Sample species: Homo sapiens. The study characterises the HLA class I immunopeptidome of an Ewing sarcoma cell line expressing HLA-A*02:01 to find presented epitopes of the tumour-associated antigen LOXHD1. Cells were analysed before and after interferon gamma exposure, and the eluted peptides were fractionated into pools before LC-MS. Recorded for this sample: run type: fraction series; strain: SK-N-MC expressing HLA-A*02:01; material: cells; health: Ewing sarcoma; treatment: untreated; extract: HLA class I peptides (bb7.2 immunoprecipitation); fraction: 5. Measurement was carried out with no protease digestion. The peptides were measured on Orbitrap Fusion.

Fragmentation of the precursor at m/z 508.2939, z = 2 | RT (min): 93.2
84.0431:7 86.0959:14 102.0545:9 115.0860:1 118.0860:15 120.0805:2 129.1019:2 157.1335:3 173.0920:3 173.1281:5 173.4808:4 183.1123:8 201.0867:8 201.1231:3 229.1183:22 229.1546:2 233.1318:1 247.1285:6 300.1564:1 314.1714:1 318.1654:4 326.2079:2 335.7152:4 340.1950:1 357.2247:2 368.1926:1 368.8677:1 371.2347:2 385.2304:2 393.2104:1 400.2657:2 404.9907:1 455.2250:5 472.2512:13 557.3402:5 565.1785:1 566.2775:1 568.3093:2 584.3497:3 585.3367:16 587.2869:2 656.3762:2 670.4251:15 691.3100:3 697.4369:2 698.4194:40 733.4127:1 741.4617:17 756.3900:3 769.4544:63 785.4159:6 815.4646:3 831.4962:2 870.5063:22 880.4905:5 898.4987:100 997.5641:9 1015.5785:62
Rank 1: SLRDLLAEV 0.99
Modifications: none; Calculated mass: 1014.5710 Da; Error: +2.2 ppm; Bond coverage: 7 of 8; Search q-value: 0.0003; From protein: Kinesin-like protein KIF26A (KIF26A, Q9ULI4); Protein positions: 529-537; Organism: Homo sapiens; Observed mass: 1014.573 Da; Order taken from the database: S1-L2
Marked peaks:
84.0431 7 E-18 immonium
86.0959 14 L/I immonium
102.0545 9 E immonium
115.0860 1 ?
118.0860 15 y1
120.0805 2 ?
129.1019 2 ?
157.1335 3 ?
173.0920 3 internal-AE-28
173.1281 5 a2
173.4808 4 ?
183.1123 8 b2-18
201.0867 8 internal-AE
201.1231 3 b2
229.1183 22 y2-18
229.1546 2 ?
233.1318 1 ?
247.1285 6 y2
300.1564 1 y3-18
314.1714 1 internal-LAE
318.1654 4 y3
326.2079 2 ?
335.7152 4 ?
340.1950 1 b3-17
357.2247 2 b3
368.1926 1 ?
368.8677 1 ?
371.2347 2 ?
385.2304 2 b7^2
393.2104 1 ?
400.2657 2 ?
404.9907 1 ?
455.2250 5 b4-17
472.2512 13 b4
557.3402 5 a5
565.1785 1 ?
566.2775 1 ?
568.3093 2 b5-17
584.3497 3 ?
585.3367 16 b5
587.2869 2 ?
656.3762 2 ?
670.4251 15 a6
691.3100 3 ?
697.4369 2 ?
698.4194 40 b6
733.4127 1 ?
741.4617 17 a7
756.3900 3 ?
769.4544 63 b7
785.4159 6 ?
815.4646 3 y7
831.4962 2 ?
870.5063 22 a8
880.4905 5 b8-18
898.4987 100 b8
997.5641 9 ?
1015.5785 62 precursor